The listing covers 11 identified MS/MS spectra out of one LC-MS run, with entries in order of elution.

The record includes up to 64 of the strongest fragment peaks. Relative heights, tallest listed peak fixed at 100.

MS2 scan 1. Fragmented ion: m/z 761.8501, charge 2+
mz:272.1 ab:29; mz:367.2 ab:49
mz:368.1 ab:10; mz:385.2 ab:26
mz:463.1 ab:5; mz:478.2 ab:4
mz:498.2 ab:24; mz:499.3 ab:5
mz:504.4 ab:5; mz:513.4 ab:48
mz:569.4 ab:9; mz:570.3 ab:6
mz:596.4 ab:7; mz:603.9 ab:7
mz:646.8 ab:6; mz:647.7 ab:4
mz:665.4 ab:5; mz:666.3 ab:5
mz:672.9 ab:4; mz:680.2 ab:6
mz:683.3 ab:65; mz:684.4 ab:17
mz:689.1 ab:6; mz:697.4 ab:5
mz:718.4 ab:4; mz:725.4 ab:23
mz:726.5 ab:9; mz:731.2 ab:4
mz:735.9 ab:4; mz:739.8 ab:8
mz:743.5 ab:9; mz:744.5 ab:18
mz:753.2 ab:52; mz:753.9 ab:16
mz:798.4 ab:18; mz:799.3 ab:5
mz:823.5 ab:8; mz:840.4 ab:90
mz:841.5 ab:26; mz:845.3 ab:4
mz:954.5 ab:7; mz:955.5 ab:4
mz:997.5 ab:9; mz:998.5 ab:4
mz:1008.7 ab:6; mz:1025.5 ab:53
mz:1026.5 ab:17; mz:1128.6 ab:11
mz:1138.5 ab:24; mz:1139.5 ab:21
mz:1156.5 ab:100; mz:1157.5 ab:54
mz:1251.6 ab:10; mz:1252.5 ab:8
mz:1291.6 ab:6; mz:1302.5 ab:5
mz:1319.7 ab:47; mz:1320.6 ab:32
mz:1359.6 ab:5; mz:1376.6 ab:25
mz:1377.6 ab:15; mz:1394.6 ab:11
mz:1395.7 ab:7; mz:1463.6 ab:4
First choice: RDIPNEDNAMYGK
Conf.: 99%
Close rivals: n/a
PTMs: none
Neutral mass: 1521.686 Da
Fragment annotation:
  272.1 b2
  367.2 y3
  385.2 b3
  498.2 y4
  499.3 y4+i
  513.4 b9^2
  569.4 y5
  596.4 b5
  666.3 y6-17
  683.3 y6
  684.4 y6+i
  697.4 a6
  725.4 b6
  726.5 b6+i
  753.2 parent-18^2
  798.4 y7
  799.3 y7+i
  823.5 b7-17
  840.4 b7
  841.5 b7+i
  954.5 b8
  955.5 b8+i
  997.5 a9
  1025.5 b9
  1026.5 b9+i
  1138.5 y10
  1156.5 b10
  1157.5 b10+i
  1251.6 y11
  1252.5 y11+i
  1291.6 a11
  1302.5 b11-17
  1319.7 b11
  1320.6 b11+i
  1359.6 b12-17
  1376.6 b12
  1377.6 b12+i

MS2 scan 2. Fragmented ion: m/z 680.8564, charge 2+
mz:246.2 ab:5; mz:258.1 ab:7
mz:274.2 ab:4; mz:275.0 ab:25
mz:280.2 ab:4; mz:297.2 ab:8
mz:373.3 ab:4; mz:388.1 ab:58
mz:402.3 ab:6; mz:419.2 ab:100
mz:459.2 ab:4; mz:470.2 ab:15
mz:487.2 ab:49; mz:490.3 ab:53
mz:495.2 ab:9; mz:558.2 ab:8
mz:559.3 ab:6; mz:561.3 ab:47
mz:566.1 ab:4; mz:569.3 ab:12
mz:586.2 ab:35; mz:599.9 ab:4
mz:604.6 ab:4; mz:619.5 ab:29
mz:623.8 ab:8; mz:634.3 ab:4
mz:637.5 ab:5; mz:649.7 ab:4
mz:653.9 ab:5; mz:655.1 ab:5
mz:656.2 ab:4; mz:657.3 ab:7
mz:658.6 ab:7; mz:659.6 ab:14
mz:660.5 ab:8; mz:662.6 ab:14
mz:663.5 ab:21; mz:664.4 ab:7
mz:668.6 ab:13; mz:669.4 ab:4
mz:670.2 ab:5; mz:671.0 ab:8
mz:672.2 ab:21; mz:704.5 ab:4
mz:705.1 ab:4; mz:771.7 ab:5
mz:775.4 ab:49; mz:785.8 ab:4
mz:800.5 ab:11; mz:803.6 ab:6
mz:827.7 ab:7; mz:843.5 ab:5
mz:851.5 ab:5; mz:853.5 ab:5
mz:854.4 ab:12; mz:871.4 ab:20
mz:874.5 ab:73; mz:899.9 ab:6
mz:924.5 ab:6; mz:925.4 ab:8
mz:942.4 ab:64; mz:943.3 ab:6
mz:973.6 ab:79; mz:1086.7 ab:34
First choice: NC[Carbamidomethyl]IVVVDAAPFR
Conf.: 99%
Close rivals: n/a
PTMs: carbamidomethylation on C2
Neutral mass: 1359.698 Da
Fragment annotation:
  258.1 b2-17
  275.0 b2
  388.1 b3
  419.2 y3
  459.2 a4
  470.2 b4-17
  487.2 b4
  490.3 y4
  558.2 a5
  561.3 y5
  569.3 b5-17
  586.2 b5
  623.8 y11^2
  657.3 a6
  775.4 y7
  800.5 b7
  853.5 b8-18
  854.4 b8-17
  871.4 b8
  874.5 y8
  924.5 b9-18
  925.4 b9-17
  942.4 b9
  943.3 b9+i
  973.6 y9
  1086.7 y10

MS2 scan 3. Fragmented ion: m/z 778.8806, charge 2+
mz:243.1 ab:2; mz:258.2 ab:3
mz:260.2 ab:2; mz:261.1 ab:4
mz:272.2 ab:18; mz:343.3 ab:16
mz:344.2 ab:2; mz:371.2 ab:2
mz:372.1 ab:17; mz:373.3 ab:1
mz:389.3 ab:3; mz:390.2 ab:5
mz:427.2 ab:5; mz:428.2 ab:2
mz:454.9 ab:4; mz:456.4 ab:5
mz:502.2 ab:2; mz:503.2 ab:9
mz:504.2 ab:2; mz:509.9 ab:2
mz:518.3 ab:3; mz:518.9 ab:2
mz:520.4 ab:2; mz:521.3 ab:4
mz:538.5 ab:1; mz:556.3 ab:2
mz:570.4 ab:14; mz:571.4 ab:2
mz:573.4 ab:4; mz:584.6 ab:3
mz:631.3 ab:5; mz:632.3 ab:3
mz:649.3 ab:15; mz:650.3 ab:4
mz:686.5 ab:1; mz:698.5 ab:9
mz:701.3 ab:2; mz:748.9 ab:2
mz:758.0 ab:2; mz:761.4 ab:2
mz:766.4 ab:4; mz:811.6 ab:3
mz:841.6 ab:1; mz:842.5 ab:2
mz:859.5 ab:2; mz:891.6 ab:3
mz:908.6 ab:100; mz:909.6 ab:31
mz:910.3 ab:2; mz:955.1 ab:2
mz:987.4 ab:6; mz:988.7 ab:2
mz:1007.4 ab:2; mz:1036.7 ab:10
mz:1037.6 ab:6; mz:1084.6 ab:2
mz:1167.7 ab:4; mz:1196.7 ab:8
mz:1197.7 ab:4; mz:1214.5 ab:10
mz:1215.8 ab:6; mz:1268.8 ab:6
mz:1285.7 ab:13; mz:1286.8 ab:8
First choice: EMEMQPLQNLAPR
Conf.: 99%
Close rivals: n/a
PTMs: none
Neutral mass: 1555.747 Da
Fragment annotation:
  243.1 b2-18
  261.1 b2
  272.2 y2
  343.3 y3
  372.1 b3-18
  373.3 b3-18+i
  390.2 b3
  454.9 y8^2
  456.4 y4
  503.2 b4-18
  504.2 b4-18+i
  518.9 y9^2
  521.3 b4
  570.4 y5
  571.4 y5+i
  584.6 y10^2
  631.3 b5-18
  649.3 b5
  650.3 b5+i
  698.5 y6
  811.6 y7
  891.6 y8-17
  908.6 y8
  909.6 y8+i
  987.4 b8
  1036.7 y9
  1037.6 y9+i
  1167.7 y10
  1196.7 b10-18
  1214.5 b10
  1268.8 b11-17
  1285.7 b11
  1286.8 b11+i

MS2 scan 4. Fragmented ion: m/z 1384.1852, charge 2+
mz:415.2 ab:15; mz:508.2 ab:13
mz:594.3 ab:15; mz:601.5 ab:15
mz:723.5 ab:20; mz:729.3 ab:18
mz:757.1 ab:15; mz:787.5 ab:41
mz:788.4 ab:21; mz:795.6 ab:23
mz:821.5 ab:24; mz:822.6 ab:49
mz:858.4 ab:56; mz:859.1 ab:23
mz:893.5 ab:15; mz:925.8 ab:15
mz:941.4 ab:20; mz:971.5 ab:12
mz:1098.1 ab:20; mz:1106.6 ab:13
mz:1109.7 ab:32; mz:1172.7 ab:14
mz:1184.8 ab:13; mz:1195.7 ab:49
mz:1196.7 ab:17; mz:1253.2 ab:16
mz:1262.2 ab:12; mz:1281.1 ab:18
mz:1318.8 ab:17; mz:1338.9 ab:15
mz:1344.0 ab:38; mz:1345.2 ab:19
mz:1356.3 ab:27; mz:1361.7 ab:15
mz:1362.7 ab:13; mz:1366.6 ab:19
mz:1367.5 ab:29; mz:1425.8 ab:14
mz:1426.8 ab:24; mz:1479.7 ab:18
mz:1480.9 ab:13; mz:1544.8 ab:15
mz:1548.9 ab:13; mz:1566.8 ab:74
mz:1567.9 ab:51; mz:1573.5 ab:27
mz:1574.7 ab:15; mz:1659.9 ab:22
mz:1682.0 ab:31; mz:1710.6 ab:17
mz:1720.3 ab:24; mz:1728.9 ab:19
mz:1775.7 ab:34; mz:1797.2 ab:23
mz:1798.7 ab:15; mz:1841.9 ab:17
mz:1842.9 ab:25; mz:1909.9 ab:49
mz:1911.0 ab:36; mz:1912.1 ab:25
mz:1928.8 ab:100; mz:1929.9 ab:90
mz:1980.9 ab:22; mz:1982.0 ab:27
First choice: LNTQVIAVSC[Carbamidomethyl]DSHFSHLAWVETPR
Conf.: 99%
Close rivals: n/a
PTMs: carbamidomethylation on C10
Neutral mass: 2766.356 Da
Fragment annotation:
  601.5 y5
  723.5 b7-17
  787.5 y6
  788.4 y6+i
  821.5 b8-18
  822.6 b8-17
  858.4 y7
  971.5 y8
  1106.6 y19^2
  1184.8 b11-17
  1195.7 y10
  1196.7 y10+i
  1425.8 b13
  1479.7 y12
  1480.9 y12+i
  1544.8 a14
  1566.8 y13
  1567.9 y13+i
  1659.9 b15
  1682.0 y14
  1841.9 y15
  1909.9 b17
  1911.0 b17+i
  1928.8 y16
  1929.9 y16+i
  1980.9 b18
  1982.0 b18+i

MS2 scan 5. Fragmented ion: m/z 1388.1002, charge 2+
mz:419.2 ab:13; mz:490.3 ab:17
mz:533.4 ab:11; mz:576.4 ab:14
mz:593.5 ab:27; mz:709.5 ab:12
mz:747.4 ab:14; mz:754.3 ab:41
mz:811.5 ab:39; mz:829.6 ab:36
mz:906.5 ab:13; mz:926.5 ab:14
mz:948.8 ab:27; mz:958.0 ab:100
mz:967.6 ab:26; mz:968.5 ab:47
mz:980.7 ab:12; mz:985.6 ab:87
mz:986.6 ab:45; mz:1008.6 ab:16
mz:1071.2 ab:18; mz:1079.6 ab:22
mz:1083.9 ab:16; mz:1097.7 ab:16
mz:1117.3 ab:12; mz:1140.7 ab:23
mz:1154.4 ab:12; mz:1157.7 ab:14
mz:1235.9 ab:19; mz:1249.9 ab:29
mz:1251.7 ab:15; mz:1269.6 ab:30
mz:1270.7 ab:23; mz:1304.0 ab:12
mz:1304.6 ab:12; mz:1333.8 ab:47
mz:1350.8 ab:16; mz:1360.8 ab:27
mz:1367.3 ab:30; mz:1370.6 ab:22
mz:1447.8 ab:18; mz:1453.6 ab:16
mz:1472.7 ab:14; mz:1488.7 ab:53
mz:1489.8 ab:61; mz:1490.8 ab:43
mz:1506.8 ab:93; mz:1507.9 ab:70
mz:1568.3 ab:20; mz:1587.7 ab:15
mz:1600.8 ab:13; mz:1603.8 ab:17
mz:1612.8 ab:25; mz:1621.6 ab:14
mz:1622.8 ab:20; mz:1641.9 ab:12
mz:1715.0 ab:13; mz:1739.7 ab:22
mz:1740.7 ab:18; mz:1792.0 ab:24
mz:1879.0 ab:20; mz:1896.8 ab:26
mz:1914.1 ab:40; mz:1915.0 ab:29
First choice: FLQTEQDYEDYWGDNYDVYRR
Conf.: 90%
Close rivals: n/a
PTMs: none
Neutral mass: 2774.186 Da
Fragment annotation:
  490.3 b4
  576.4 y4-17
  593.5 y4
  747.4 b6
  754.3 y11^2
  811.5 y12^2
  967.6 y7-18
  985.6 y7
  986.6 y7+i
  1008.6 b8-17
  1140.7 y9-17
  1154.4 b9
  1157.7 y9
  1251.7 b10-18
  1269.6 b10
  1270.7 b10+i
  1489.8 y11-17
  1490.8 y11-17+i
  1506.8 y11
  1507.9 y11+i
  1600.8 b12-18
  1603.8 y12-18
  1621.6 y12
  1896.8 y14-17
  1914.1 y14
  1915.0 y14+i

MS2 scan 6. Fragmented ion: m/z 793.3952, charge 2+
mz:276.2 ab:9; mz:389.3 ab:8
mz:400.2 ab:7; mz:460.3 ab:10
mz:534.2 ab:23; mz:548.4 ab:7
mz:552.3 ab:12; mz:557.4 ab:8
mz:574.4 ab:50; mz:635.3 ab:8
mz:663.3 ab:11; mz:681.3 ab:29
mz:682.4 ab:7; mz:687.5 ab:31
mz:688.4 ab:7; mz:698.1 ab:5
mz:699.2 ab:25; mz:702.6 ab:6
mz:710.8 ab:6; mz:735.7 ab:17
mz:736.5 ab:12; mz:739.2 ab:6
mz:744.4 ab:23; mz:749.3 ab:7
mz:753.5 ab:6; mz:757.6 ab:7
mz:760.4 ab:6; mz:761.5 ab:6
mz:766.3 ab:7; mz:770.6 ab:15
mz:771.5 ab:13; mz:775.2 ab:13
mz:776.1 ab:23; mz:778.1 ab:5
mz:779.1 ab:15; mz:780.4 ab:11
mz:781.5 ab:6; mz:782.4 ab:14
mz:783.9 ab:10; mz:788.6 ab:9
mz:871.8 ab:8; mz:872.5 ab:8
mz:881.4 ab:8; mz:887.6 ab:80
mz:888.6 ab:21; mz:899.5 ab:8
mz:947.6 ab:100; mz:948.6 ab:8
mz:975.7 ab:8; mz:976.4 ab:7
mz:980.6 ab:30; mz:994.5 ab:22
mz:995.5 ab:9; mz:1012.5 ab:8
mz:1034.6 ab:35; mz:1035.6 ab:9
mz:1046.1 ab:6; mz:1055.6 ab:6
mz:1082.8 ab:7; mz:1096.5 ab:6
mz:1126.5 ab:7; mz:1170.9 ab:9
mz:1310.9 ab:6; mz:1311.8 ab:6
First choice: SYDDAFVTINAITR
Conf.: 99%
Close rivals: n/a
PTMs: none
Neutral mass: 1584.776 Da
Fragment annotation:
  276.2 y2
  389.3 y3
  460.3 y4
  534.2 b5-18
  552.3 b5
  557.4 y5-17
  574.4 y5
  681.3 b6-18
  682.4 b6-18+i
  687.5 y6
  688.4 y6+i
  699.2 b6
  770.6 y7-18
  780.4 b7-18
  781.5 b7-18+i
  788.6 y7
  881.4 b8-18
  887.6 y8
  888.6 y8+i
  899.5 b8
  994.5 b9-18
  995.5 b9-18+i
  1012.5 b9
  1034.6 y9
  1035.6 y9+i
  1126.5 b10

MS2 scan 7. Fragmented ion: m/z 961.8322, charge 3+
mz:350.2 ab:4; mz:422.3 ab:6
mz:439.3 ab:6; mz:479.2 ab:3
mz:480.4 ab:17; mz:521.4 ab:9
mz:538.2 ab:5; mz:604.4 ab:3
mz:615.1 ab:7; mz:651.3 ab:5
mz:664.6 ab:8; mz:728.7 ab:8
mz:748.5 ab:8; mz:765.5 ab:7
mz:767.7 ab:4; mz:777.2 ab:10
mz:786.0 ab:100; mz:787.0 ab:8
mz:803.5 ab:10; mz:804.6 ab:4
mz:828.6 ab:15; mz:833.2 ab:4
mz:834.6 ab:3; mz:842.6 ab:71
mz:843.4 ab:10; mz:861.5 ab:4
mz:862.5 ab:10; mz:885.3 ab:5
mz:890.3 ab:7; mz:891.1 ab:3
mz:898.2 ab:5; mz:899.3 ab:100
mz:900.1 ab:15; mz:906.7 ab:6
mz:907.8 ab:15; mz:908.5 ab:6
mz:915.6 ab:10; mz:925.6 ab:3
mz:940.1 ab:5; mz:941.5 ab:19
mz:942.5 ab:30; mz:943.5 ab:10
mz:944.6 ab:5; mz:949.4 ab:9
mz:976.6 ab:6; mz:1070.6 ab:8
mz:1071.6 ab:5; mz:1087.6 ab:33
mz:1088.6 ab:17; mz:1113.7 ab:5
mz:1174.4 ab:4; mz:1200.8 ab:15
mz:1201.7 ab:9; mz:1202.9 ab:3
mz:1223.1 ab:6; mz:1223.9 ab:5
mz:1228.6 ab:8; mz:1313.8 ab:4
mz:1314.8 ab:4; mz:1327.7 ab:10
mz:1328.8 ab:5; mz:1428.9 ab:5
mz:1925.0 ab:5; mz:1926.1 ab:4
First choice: YWEIIRDHDVQDILQPPNLVTYR
Conf.: 99%
Close rivals: n/a
PTMs: none
Neutral mass: 2882.475 Da
Fragment annotation:
  350.2 b2
  439.3 y3
  479.2 b3
  521.4 y4-17
  538.2 y4
  615.1 b9^2
  651.3 y5
  664.6 b10^2
  728.7 b11^2
  748.5 y6-17
  765.5 y6
  786.0 b12^2
  828.6 y14^2
  842.6 b13^2
  861.5 b6
  862.5 y7
  899.3 b14^2
  907.8 y22^3
  941.5 y8-18
  942.5 y8-17
  943.5 y8-17+i
  976.6 b7
  1070.6 y9-17
  1071.6 y9-17+i
  1087.6 y9
  1088.6 y9+i
  1113.7 b8
  1200.8 y10
  1201.7 y10+i
  1223.1 b20^2
  1228.6 b9
  1313.8 y11
  1327.7 b10
  1328.8 b10+i
  1428.9 y12
  1925.0 b15
  1926.1 b15+i

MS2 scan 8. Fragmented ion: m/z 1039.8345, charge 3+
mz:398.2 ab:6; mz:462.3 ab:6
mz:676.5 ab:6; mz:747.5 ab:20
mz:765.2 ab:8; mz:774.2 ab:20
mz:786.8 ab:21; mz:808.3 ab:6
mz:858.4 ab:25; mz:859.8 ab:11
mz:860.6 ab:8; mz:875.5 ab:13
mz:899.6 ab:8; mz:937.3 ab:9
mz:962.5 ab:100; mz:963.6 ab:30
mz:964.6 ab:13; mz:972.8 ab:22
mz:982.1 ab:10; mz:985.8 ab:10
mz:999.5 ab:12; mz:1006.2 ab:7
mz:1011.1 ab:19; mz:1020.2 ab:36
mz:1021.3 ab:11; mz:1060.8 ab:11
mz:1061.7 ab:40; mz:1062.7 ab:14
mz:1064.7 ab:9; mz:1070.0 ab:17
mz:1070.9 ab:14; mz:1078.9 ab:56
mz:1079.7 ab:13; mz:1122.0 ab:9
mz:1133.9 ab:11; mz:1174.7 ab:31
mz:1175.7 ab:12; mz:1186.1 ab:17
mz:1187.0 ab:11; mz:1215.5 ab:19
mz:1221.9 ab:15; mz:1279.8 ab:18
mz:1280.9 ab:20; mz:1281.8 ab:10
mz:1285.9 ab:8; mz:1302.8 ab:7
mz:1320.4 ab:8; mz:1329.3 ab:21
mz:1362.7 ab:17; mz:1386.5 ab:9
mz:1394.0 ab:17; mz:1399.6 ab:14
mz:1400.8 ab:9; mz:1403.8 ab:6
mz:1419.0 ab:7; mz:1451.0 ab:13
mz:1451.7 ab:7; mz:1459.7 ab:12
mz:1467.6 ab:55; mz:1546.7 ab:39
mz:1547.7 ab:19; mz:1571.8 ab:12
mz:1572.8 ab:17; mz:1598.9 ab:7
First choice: SPPLYMYFRDEFPATQLVSQADVEDAK
Conf.: 99%
Close rivals: n/a
PTMs: none
Neutral mass: 3116.482 Da
Fragment annotation:
  462.3 y4
  676.5 y6
  747.5 y7
  774.2 b12^2
  786.8 y15^2
  858.4 b14^2 or y8-17
  875.5 y8
  899.6 b15-18^2
  962.5 y9
  963.6 y9+i
  982.1 y18^2
  999.5 b8
  1011.1 y26^3
  1020.2 b17-18^2
  1061.7 y10
  1062.7 y10+i
  1078.9 b18^2
  1122.0 b19^2
  1133.9 y20^2
  1174.7 y11
  1175.7 y11+i
  1186.1 b20^2
  1215.5 y21^2
  1221.9 b21^2
  1280.9 y22^2
  1302.8 y12
  1399.6 b11
  1400.8 b11+i
  1403.8 y13
  1419.0 y24^2
  1451.0 b25^2
  1467.6 y25^2
  1546.7 b12
  1547.7 b12+i
  1571.8 y15

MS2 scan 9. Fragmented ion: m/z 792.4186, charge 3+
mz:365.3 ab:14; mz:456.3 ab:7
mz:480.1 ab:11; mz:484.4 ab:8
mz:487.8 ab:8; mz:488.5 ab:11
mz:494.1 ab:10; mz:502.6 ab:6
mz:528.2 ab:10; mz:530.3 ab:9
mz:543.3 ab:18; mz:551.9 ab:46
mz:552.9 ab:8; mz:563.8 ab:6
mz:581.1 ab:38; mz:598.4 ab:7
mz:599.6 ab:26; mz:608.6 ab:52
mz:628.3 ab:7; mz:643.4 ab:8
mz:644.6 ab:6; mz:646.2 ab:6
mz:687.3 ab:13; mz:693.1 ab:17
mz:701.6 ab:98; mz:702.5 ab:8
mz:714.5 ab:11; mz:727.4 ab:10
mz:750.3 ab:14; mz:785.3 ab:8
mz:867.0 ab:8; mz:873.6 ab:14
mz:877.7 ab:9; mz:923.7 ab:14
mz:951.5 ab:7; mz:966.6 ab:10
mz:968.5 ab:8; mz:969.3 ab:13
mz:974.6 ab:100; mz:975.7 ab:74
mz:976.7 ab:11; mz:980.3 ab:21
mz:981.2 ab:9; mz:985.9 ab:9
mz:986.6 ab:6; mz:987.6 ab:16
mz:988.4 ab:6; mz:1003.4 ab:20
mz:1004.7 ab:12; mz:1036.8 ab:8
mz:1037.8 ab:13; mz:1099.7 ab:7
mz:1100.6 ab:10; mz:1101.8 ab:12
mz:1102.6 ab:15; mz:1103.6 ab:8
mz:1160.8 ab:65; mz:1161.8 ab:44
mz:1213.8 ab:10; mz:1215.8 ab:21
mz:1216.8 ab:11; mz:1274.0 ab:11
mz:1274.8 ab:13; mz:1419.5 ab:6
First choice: RQFGNEAAEVIWPYALLLER
Conf.: 99%
Close rivals: n/a
PTMs: none
Neutral mass: 2374.234 Da
Fragment annotation:
  487.8 y8^2
  502.6 b9^2
  530.3 y4
  551.9 b10^2
  581.1 y9^2
  599.6 b11-18^2
  608.6 b11^2
  643.4 y5
  687.3 y11^2
  701.6 b12^2
  714.5 y6
  750.3 b13^2
  867.0 b15^2
  877.7 y7
  923.7 b16^2
  974.6 y8
  975.7 y8+i
  980.3 b17^2
  1003.4 b9
  1036.8 b18^2
  1102.6 b10
  1103.6 b10+i
  1160.8 y9
  1161.8 y9+i
  1215.8 b11
  1216.8 b11+i
  1274.0 y10

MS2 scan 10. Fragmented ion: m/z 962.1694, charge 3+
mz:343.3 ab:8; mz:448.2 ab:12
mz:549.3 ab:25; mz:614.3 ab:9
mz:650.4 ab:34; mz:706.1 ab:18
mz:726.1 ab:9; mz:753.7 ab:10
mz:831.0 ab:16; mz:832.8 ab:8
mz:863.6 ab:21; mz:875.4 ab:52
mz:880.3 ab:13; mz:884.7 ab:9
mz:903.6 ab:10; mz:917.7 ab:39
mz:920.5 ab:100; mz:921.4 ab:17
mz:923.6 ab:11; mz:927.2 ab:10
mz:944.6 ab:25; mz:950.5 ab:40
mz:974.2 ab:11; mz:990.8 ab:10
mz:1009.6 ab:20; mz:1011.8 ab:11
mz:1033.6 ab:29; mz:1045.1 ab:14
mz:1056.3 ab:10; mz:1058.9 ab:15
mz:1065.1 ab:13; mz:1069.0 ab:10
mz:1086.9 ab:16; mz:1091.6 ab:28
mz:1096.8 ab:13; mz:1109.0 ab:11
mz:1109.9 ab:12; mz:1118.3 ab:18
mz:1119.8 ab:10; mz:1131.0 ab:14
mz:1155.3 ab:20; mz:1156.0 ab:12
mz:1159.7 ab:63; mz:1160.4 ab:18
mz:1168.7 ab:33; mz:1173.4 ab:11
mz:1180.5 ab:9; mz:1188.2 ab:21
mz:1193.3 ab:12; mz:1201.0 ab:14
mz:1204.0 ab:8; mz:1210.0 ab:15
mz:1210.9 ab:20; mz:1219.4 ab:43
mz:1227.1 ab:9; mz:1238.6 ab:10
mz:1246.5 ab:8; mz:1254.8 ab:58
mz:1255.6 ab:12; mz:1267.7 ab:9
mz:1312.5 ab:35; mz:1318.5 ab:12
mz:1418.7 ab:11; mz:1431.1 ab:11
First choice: QTHVAPTPLVLEYVMTALGNVTTADSR
Conf.: 90%
Close rivals: n/a
PTMs: none
Neutral mass: 2883.486 Da
Fragment annotation:
  448.2 y4
  549.3 y5
  650.4 y6
  863.6 y8
  917.7 b17-18^2
  920.5 y9
  921.4 y9+i
  974.2 b18-18^2
  1011.8 b19^2
  1033.6 y10
  1069.0 b20^2
  1118.3 b21^2
  1159.7 b22-18^2
  1168.7 b22^2
  1219.4 b23^2
  1254.8 b24^2
  1312.5 b25^2

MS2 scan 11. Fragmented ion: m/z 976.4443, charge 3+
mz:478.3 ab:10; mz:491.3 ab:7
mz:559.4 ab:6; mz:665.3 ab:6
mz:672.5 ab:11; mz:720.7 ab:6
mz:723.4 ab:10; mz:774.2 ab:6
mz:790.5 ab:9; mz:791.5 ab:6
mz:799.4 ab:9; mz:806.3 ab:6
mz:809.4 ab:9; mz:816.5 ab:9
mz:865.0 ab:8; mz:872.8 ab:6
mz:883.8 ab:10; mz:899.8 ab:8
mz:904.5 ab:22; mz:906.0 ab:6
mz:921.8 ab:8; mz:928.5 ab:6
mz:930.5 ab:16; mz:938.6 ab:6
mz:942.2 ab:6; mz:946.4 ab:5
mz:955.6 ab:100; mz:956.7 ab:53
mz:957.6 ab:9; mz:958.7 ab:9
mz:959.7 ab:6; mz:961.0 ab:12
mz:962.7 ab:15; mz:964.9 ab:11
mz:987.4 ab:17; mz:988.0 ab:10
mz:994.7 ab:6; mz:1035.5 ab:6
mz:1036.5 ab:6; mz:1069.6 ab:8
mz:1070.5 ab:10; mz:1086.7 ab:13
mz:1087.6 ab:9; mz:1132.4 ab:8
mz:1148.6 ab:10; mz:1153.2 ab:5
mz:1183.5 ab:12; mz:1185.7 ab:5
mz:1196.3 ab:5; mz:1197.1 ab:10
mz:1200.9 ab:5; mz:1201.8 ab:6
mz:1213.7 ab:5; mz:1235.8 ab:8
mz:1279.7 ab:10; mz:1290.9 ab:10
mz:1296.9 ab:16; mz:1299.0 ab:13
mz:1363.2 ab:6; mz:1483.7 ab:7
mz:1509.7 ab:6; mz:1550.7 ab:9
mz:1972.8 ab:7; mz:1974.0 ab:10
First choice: MAFEWC[Carbamidomethyl]LMNIWNMNMPGELNIGAGK
Conf.: 99%
Close rivals: n/a
PTMs: carbamidomethylation on C6
Neutral mass: 2926.311 Da
Fragment annotation:
  478.3 y10^2
  559.4 y6
  665.3 b5
  672.5 y7
  723.4 y14^2
  816.5 y15^2
  921.8 b14^2 or y17-17^2
  955.6 y10
  956.7 y10+i
  987.4 b15^2 or y18-17^2
  1035.5 b16^2
  1069.6 b8 or y11-17
  1086.7 y11
  1087.6 y11+i
  1132.4 y20^2
  1183.5 b9
  1200.9 y12
  1279.7 b10-17
  1299.0 b21^2
  1972.8 b15

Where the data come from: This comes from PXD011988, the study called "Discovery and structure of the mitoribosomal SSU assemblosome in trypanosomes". Species: Trypanosoma brucei brucei TREU927. The protease here was trypsin. Run on LTQ Orbitrap Elite. Fragment masses are of low resolution, good to about 0.5 m/z.